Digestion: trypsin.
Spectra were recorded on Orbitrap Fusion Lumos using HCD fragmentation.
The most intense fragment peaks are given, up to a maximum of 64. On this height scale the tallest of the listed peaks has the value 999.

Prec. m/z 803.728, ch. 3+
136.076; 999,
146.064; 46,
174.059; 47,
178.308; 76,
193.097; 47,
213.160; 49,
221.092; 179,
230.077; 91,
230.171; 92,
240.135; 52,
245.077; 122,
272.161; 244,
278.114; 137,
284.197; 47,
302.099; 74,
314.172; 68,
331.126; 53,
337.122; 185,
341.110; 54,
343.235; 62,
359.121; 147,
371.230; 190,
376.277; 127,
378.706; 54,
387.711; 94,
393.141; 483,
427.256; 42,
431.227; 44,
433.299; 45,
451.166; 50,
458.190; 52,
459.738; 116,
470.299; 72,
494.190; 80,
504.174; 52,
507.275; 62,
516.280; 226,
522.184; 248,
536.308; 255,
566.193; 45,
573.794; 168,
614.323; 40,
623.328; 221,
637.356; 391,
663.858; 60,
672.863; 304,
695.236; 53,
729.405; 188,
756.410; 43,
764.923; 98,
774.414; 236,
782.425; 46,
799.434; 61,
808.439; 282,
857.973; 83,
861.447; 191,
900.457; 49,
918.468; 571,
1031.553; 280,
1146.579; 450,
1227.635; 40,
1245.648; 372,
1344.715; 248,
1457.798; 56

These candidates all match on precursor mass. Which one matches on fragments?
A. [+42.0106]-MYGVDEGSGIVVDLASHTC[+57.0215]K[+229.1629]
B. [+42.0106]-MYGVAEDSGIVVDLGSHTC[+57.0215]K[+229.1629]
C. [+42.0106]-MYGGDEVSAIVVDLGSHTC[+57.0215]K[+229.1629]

Option: C; peptide: [+42.0106]-MYGGDEVSAIVVDLGSHTC[+57.0215]K[+229.1629].

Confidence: very strong
Ion assignments: 136.076 immonium Y, 146.064 a1, 174.059 b1, 193.097 internal-YG-CO, 213.160 internal-IV, 221.092 internal-YG, 230.077 internal-GGD, 230.171 whole tag, 245.077 internal-DE, 272.161 internal-SAI, 278.114 internal-YGG, 284.197 internal-AIV, 302.099 internal-GDE, 314.172 internal-VVD, 337.122 b2, 359.121 internal-GGDE, 371.230 internal-VSAI, 376.277 y1, 378.706 y4-H2O++, 387.711 y4++, 393.141 internal-YGGD, 427.256 internal-IVVD, 431.227 y5++, 451.166 b4, 459.738 y6++, 507.275 y7-H2O++, 516.280 y7++, 536.308 y2, 566.193 b5, 573.794 y8++, 614.323 y9-H2O++, 623.328 y9++, 637.356 y3, 663.858 y10-H2O++, 672.863 y10++, 695.236 b6, 729.405 y11++, 756.410 y4-H2O, 764.923 y12++, 774.414 y4, 799.434 y13-H2O++, 808.439 y13++, 857.973 y14++, 861.447 y5, 900.457 y6-H2O, 918.468 y6, 1031.553 y7, 1146.579 y8, 1227.635 y9-H2O, 1245.648 y9, 1344.715 y10, 1457.798 y11